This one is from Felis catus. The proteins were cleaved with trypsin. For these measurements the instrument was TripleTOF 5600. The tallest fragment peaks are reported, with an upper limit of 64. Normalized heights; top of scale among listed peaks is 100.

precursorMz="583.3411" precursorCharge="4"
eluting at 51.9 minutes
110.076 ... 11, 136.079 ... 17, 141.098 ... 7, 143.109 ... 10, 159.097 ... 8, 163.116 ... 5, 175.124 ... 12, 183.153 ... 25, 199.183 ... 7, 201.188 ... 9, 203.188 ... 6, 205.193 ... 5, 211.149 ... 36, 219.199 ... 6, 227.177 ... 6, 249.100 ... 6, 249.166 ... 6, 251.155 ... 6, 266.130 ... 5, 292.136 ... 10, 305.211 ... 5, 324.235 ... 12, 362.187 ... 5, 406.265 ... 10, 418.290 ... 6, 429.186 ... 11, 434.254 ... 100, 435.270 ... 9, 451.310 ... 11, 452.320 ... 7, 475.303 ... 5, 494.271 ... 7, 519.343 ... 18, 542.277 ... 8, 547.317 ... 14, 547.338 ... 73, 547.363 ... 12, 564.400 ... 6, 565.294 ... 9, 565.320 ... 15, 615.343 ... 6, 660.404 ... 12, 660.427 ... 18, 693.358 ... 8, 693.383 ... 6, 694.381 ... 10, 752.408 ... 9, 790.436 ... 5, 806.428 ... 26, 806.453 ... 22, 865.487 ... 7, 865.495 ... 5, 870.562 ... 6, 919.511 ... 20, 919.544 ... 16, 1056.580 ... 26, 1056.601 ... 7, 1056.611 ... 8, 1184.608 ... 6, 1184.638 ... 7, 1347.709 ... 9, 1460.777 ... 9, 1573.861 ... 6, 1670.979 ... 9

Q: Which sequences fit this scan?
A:
1. (+304.21)-ELLPLIYQHLLQAGYVR: 99%

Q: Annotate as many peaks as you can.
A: [(227.177, "int(LL)"), (305.211, "tag ion"), (406.265, "a1+"), (429.186, "int(YQH)"), (434.254, "b1+"), (494.271, "y4+"), (519.343, "a2+"), (547.338, "b2+"), (565.320, "y5+"), (660.427, "b3+"), (693.358, "y6+"), (752.408, "int(PLIYQH)"), (806.453, "y7+"), (870.562, "b5+"), (919.544, "y8+"), (1056.601, "y9+"), (1184.638, "y10+"), (1347.709, "y11+"), (1460.777, "y12+"), (1573.861, "y13+")]

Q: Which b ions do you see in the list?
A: b1, b2, b3 and b5.

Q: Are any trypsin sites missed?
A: Count: 0.

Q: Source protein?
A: Treacle protein domain-containing protein (TCOF1, A0ABI7YJ15), residues 9 to 25.